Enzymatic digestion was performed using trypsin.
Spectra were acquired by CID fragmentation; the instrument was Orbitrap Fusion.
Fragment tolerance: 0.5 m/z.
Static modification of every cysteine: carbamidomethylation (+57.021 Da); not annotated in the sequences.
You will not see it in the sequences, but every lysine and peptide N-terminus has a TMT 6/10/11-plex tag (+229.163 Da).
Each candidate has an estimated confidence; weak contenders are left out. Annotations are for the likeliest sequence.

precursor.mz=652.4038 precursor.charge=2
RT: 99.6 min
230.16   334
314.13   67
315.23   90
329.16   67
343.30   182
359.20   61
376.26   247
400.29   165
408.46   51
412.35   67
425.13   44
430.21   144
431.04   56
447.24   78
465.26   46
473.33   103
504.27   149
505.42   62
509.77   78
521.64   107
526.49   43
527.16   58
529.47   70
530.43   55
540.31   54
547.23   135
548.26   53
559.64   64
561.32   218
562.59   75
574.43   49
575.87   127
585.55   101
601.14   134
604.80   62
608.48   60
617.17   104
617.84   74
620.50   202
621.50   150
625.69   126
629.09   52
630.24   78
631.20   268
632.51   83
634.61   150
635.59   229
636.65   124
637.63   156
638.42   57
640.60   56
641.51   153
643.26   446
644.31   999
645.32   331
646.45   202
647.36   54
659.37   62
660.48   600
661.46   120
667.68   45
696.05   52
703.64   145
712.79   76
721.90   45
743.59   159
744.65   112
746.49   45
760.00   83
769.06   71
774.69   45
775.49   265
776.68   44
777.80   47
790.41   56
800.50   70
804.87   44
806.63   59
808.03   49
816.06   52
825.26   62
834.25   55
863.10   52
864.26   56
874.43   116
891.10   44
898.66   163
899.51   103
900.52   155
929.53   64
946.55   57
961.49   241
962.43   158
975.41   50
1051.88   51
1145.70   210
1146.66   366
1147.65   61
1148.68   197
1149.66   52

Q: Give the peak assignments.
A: y(1) 376.26 | y(2) 447.24 | y(3) 504.27 | y(4) 561.32 | y(5) 660.48 | y(6) 775.49 | y(7) 874.43 | y(8) 961.49 | b(1) 343.30 | b(2) 430.21 | b(3) 529.47 | b(4) 644.31 | b(5) 743.59 | b(6) 800.50 | b(2)-H2O 412.35 | a(1) 315.23 | precursor-H2O++ 643.26 | b(2) iso1 431.04 | y(3) iso1 505.42 | b(4) iso1 645.32 | y(5) iso1 661.46 | y(6) iso1 776.68 | y(8) iso1 962.43

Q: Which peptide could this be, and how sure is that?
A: LSVDVGGAK (0.99)

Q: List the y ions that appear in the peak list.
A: y1, y2, y3, y4, y5, y6, y7 and y8.